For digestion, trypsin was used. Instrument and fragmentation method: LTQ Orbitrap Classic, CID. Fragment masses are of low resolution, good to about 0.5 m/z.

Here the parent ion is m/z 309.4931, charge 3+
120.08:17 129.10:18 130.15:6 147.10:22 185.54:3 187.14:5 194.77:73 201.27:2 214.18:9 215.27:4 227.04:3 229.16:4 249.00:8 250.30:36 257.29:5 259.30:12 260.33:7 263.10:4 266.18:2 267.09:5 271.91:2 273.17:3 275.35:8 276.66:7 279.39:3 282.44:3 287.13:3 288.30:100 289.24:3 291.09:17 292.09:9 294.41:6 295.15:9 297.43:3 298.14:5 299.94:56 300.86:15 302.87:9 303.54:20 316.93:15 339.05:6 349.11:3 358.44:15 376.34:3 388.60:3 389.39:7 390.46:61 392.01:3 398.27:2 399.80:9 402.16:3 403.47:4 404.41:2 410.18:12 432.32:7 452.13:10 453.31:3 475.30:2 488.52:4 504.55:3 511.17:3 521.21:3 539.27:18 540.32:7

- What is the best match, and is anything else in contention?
  FM(+15.99)DEIKK, very strong

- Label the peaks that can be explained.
  120.08  F immonium
129.10  y1-H2O
147.10  y1
194.77  y3 2+
250.30  y4-H2O 2+
259.30  y4 2+
275.35  y2
295.15  b2
303.54  precursor-H2O 3+
316.93  y5 2+
390.46  y6 2+
410.18  b3
539.27  b4
540.32  b4 isotope

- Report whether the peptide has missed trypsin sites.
  1, located after K6.

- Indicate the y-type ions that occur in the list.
  y1, y2, y3, y4, y5 and y6.

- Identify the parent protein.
  Nitrogen-fixing protein NifU (BatF92_14440, A0A0P0FRP9), residues 194 to 200; it is shared, with other genes numbering 1.